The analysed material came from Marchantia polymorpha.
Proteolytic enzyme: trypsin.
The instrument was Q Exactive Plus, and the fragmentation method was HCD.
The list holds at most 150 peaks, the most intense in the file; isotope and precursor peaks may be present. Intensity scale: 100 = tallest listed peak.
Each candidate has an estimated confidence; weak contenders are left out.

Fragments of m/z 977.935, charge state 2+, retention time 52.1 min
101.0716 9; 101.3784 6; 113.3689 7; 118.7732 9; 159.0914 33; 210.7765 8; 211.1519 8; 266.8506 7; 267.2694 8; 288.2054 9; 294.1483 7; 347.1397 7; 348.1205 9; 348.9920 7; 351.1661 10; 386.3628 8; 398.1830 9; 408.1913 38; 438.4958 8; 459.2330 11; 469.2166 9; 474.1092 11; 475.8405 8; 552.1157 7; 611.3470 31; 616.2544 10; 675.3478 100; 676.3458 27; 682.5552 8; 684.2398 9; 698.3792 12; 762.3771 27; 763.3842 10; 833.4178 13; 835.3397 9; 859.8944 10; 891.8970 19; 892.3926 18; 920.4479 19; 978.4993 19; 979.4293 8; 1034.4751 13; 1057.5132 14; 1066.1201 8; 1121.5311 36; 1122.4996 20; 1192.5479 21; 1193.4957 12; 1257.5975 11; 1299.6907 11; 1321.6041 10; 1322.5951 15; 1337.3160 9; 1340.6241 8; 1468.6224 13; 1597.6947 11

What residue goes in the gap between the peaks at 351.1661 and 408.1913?
The gap equals 57.0252 and corresponds to glycine (G), which has a residue mass of 57.0215.

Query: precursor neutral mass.
1953.855 Da; that is (m/z − 1.00728) times 2.

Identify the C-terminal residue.
Lysine, symbol K.

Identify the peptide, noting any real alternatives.
ATWGAM(ox)EASNSASPGLGGM(ox)K
Confidence: almost certain

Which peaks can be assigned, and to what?
294.15: y2, 351.17: y3, 408.19: y4, 675.35: y7, 762.38: y8, 833.42: y9, 920.45: y10, 1034.48: y11, 1121.53: y12, 1192.55: y13, 1321.60: y14, 1468.62: y15, 891.90: y18^2+, 1193.50: b12, 611.35: y7-CH4SO, 698.38: y8-CH4SO, 1257.60: y14-CH4SO, 859.89: y18-CH4SO^2+, 398.18: b4-H2O, 469.22: b5-H2O, 616.25: b6-H2O, 348.12: internal AM(ox)E, 159.09: immonium W, 676.35: y7 M+1, 763.38: y8 M+1, 892.39: y18^2+ M+1

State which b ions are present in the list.
b12.

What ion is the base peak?
Ion y7 is the peak at m/z 675.3478: the last 7 residues (PGLGGMK), charge 1+.